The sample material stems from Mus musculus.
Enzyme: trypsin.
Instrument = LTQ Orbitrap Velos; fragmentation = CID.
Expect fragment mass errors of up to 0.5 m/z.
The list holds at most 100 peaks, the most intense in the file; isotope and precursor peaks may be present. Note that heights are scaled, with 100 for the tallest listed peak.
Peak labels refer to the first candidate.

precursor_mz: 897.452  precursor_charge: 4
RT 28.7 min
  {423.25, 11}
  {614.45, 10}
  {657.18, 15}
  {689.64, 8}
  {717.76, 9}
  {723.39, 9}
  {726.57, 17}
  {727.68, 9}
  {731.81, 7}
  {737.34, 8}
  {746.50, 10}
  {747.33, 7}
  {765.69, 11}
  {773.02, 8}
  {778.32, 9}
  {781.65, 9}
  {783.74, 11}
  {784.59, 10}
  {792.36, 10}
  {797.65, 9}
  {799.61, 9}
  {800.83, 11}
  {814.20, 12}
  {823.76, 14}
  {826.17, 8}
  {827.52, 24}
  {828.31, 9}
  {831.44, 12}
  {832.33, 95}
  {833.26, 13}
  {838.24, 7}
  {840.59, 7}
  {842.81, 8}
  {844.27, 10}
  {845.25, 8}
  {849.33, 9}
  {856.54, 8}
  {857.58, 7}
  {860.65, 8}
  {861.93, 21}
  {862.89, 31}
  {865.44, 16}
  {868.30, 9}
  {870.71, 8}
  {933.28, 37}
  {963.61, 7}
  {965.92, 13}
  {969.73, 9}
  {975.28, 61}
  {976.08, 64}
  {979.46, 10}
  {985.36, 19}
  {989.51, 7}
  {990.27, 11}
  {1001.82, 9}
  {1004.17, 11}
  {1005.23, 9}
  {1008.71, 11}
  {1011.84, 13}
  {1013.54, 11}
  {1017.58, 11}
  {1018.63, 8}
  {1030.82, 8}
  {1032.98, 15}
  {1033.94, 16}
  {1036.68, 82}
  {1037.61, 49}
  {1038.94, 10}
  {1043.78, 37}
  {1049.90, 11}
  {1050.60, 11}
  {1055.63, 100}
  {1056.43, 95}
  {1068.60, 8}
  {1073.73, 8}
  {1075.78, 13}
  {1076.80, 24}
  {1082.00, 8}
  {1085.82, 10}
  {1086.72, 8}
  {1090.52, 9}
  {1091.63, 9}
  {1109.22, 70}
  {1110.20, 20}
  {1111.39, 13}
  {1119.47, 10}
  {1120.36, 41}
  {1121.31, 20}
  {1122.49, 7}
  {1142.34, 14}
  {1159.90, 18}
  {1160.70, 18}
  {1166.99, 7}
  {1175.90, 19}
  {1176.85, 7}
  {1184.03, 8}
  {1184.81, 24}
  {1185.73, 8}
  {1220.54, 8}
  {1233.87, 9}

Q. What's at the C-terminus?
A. Arginine (R)

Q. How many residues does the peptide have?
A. Residue count: 32.

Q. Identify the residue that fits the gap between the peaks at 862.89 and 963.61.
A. The gap is 100.72, which matches threonine (T), residue mass 101.05.

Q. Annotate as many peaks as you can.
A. [(726.57, "y6"), (862.89, "y7 +K[Label:13C(6)15N(2)]"), (963.61, "y8 +T"), (933.28, "y16++"), (1076.80, "y19++ +SSL"), (1120.36, "y20++ +S"), (1233.87, "y22++ +VQ"), (975.28, "y26+++"), (1036.68, "y28+++ +PS"), (1055.63, "y29+++ +G"), (1109.22, "y30+++ +C[Carbamidomethyl]"), (423.25, "b3 +VYC[Carbamidomethyl]"), (1220.54, "b11"), (861.93, "b16++"), (727.68, "y6 13C")]

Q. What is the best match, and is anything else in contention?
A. VYC[Carbamidomethyl]GPSPSC[Carbamidomethyl]LVQSSSLSNAHIDYTTK[Label:13C(6)15N(2)]PAIIFR[Label:13C(6)15N(4)]
Confidence: 99%
Runners-up: n/a

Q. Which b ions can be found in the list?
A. b3, b11 and b16.

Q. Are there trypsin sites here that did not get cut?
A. No, none.

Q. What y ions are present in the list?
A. y6, y7, y8, y16, y19, y20, y22, y26, y28, y29 and y30.

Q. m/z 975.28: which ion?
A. Peak at m/z 975.28, assigned y26+++: the last 26 residues (PSCLVQSSSLSNAHIDYTTKPAIIFR), charge 3+.